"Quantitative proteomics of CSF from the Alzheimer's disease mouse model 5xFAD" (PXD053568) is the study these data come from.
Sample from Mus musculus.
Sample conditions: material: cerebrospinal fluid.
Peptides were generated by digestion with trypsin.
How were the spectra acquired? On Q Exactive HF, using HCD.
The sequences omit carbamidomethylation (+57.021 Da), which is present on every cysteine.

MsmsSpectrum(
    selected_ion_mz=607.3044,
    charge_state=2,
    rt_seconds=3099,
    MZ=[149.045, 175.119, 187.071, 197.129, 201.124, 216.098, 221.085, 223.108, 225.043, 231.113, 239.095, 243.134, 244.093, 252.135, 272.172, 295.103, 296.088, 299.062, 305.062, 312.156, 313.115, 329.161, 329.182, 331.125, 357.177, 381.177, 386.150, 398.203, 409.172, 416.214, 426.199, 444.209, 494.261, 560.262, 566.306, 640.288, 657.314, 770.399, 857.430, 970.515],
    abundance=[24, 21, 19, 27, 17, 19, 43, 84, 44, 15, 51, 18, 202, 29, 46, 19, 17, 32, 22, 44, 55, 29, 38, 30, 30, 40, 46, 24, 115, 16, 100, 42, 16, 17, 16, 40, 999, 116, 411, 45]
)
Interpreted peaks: y(1) +R = 175.119, y(2) +P = 272.172, y(4) +CQ = 560.262, y(5) +P = 657.314, y(5)++ = 329.161, y(6) +I = 770.399, y(7) +S = 857.430, y(8) +I = 970.515, b(3) +GGE = 244.093, b(4) +I = 357.177, b(5) +S = 444.209, y(5)-NH3 = 640.288, b(5)-H2O = 426.199, a(3) = 216.098, a(4) = 329.182, a(5) = 416.214, int. GE = 187.071, int. IS = 201.124, int. EI = 243.134, int. PCQ = 386.150
Assignment: GGEISIPCQPR (99%)
Precursor mass error: +1.8 ppm
Share of listed intensity explained: 75%
Backbone bonds with an ion: 7 of 10
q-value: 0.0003
Organism: Mus musculus